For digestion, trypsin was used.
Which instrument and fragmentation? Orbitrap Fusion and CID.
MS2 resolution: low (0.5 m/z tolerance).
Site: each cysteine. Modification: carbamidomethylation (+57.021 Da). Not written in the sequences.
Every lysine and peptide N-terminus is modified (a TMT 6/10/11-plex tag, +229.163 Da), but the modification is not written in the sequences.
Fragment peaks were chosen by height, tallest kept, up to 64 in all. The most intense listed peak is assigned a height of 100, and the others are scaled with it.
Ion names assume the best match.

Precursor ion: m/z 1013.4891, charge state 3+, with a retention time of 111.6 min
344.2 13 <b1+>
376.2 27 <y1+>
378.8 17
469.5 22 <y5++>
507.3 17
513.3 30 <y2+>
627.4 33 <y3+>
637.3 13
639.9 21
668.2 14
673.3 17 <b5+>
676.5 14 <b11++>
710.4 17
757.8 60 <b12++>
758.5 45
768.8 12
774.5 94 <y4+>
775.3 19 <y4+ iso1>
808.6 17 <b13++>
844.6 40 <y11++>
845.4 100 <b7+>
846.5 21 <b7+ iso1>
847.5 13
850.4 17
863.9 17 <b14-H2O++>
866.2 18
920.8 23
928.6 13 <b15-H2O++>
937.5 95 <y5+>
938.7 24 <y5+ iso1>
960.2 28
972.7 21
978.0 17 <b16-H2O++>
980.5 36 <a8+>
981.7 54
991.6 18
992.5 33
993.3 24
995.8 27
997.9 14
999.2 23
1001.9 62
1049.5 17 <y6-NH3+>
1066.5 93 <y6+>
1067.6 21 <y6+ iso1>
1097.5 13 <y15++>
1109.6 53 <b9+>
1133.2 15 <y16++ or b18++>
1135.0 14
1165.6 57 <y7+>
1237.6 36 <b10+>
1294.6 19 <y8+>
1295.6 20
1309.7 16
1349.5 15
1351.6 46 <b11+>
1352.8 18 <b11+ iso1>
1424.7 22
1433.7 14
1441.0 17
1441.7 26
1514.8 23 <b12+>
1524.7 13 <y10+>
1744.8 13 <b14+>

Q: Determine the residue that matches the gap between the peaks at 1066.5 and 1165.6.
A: The step is 99.1; valine (V) has residue mass 99.1 and matches it.

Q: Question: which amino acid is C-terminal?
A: K, lysine.

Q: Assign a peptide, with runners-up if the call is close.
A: NAGSNTAYTQNYTEEVEYFNHK
Match confidence: high